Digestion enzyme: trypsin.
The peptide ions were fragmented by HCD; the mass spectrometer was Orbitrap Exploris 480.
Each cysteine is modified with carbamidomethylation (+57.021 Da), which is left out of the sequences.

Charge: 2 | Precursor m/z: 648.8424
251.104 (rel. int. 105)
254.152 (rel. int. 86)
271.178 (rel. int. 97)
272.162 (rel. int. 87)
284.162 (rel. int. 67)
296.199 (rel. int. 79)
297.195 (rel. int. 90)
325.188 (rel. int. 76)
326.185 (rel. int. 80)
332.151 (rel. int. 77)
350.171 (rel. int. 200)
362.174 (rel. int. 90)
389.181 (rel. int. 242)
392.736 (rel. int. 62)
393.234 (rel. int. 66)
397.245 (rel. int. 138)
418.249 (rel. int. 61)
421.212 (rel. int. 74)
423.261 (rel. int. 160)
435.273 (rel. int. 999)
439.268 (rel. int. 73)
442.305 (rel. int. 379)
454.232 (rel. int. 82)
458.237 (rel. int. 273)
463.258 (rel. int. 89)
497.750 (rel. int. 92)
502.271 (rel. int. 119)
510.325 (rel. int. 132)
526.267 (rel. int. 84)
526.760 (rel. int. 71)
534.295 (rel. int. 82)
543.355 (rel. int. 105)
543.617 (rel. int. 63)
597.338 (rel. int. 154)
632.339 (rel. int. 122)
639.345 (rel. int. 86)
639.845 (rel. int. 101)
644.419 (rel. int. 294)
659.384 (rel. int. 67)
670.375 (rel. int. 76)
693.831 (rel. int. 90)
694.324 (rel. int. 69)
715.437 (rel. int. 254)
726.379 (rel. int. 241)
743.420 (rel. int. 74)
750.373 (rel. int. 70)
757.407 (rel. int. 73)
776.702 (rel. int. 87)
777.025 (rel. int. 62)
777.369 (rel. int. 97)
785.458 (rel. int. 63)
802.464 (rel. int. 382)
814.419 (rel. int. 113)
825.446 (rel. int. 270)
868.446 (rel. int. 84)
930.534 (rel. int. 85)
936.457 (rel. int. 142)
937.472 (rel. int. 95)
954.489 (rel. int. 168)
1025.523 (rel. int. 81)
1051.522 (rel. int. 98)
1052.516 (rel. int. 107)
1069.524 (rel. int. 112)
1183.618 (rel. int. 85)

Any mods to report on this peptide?
None.

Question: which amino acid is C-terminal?
H (histidine).

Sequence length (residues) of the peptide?
13 residues long.

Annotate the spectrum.
326.19 y3 +VAH, 439.27 y4 +L, 597.34 y6 +SA, 726.38 y7 +E, 825.45 y8 +V, 954.49 y9 +E, 1025.52 y10 +A, 1183.62 y12 +GT, 272.16 b3 +LGT, 254.15 b3-H2O, 325.19 b4-H2O, 454.23 b5-H2O, 639.85 p-H2O^2

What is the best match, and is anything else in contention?
LGTAEVESALVAH
Match confidence: very strong
Alternatives: none